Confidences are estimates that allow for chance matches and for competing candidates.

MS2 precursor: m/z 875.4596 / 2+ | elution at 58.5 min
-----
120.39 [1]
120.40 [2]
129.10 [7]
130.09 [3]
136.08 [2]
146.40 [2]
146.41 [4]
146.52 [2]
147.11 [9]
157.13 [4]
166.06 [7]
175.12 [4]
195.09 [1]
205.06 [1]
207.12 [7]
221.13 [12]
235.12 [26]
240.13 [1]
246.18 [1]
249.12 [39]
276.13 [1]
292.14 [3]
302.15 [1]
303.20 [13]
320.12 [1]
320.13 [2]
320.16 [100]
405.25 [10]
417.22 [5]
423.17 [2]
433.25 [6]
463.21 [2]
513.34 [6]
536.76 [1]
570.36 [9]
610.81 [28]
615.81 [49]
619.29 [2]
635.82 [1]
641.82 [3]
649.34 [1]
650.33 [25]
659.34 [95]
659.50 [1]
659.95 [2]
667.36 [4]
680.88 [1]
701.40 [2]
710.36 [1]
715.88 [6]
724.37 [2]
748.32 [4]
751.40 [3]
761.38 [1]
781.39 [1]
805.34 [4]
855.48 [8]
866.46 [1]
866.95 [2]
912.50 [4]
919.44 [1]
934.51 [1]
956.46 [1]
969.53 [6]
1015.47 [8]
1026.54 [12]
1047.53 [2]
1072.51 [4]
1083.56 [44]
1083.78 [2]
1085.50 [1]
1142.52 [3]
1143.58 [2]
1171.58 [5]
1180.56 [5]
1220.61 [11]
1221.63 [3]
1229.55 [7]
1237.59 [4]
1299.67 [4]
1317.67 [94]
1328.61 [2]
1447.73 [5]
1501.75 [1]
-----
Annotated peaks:
y1	147.11
y2	246.18
y3	303.20
y5	513.34
y6	570.36
y7	701.40
y9	855.48
y10	912.50
y11	969.53
y12	1026.54
y13	1083.56
y14	1220.61
y14 2+	610.81
y15	1317.67
y15 2+	659.34
y16 2+	715.88
y17 2+	751.40
b2	249.12
b3	320.16
b4	433.25
b6	667.36
b7	724.37
b8	781.39
b13	1180.56
b14	1237.59
b14 2+	619.29
b16	1447.73
y1-H2O	129.10
y1-NH3	130.09
b3-H2O	302.15
b6-H2O	649.34
a2	221.13
a4	405.25
prec-H2O 2+	866.46
prec-NH3 2+	866.95
int HG	195.09
int PH-CO	207.12
int PH	235.12
int PHG	292.14
int PHGGGG	463.21
Rank 1: TFAIPHGGGGPGMGPIGVK
Certainty: 99%
Formula: C79H124N22O21S | Error: +0.8 ppm | Bonds covered: 15 of 18 | Protein match: Glycine dehydrogenase (decarboxylating) (gcvP, A1B4J2) | Location: 696-714 | Protein's organism: Paracoccus denitrificans | Neutral mass: 1748.905 Da
Further peaks fit a co-eluting peptide: FAGM(+15.99)VSGEENDYFLR (2+, m/z 875.89): y1 175.12, b3 276.13, b4 423.17, y8 1085.50, y10 1229.55, y11 1328.61

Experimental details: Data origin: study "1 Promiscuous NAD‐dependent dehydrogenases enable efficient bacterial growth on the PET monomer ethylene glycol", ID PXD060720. organism=Paracoccus denitrificans SD1. Experimental condition: material: cells. The proteins had been digested by trypsin. Tandem mass spectra were obtained on Orbitrap Exploris 480 by means of HCD fragmentation.